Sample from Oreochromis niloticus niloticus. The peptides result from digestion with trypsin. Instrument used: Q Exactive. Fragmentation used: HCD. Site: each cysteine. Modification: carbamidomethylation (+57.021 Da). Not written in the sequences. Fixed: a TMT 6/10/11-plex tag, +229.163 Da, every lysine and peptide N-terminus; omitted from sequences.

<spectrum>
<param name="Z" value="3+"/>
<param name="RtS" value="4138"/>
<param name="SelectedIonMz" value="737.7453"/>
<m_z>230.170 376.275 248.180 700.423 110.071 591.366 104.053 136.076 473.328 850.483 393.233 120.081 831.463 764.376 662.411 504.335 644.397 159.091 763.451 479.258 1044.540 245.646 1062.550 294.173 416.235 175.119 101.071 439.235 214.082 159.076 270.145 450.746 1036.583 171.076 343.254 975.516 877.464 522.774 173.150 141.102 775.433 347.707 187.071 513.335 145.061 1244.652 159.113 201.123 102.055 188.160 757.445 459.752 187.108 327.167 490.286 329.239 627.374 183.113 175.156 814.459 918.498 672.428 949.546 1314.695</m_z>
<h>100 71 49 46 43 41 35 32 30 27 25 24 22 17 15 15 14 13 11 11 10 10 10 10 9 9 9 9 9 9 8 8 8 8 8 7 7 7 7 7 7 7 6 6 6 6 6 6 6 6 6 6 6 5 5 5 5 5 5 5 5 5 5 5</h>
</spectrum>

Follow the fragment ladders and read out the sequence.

The precursor's neutral mass is 2210.214 Da, given m/z 737.7453 and charge 3+.

Stepping through the y ions from the C-terminus, beginning from water plus a proton (19.018):
y1 376.275: +357.257 = K(+229.16)
y2 504.335: +128.060 = Q
y3 591.366: +87.031 = S
y5 763.451: +172.085 = a gap, perhaps A + T
y6 850.483: +87.032 = S
y7 949.546: +99.063 = V
y8 1036.583: +87.037 = S
MH+ exceeds the last y ion by 1174.64, corresponding to a stretch that the mass alone does not identify

b-ion series, N-terminus onward, starting at 1.007 (a proton):
b1 393.233: +392.226 = Y with the terminal +229.16
b2 490.286: +97.053 = P
b4 700.423: +210.137 = a gap, perhaps L/I + P
b5 831.463: +131.040 = M
b6 918.498: +87.035 = S
b7 975.516: +57.018 = G
b8 1062.550: +87.034 = S

From b 1062.550, y 1036.583 and the neutral mass: 113.10 = L/I

Combined: YP[210.137 Da]MSGSLSVS[172.085 Da]SQK. These steps give only the mass of each gap. L stands for leucine or isoleucine, which have the same mass.

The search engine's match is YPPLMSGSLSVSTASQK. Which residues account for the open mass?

PL weighs 210.137, for the gap of 210.137.
TA weighs 172.085, for the gap of 172.085.
The whole peptide comes to 2210.202 Da, against 2210.214 measured.

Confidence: 0.99
Ion assignments: 230.17 [cleaved tag] | 376.28 [y(1)] | 700.42 [b(4)] | 591.37 [y(3)] | 104.05 [immonium M] | 136.08 [immonium Y] | 850.48 [y(6)] | 393.23 [b(1)] | 831.46 [b(5)] | 504.34 [y(2)] | 644.40 [y(4)-H2O] | 763.45 [y(5)] | 1044.54 [b(8)-H2O] | 1062.55 [b(8)] | 101.07 [immonium Q] | 439.24 [int. PPLM] | 159.08 [int. AS] | 1036.58 [y(8)] | 975.52 [b(7)] | 145.06 [int. SG] | 1244.65 [b(10)-H2O] | 159.11 [int. SV-CO] | 201.12 [int. SL] | 187.11 [int. SV] | 490.29 [b(2)] | 183.11 [int. SL-H2O] | 918.50 [b(6)] | 672.43 [a(4)] | 949.55 [y(7)]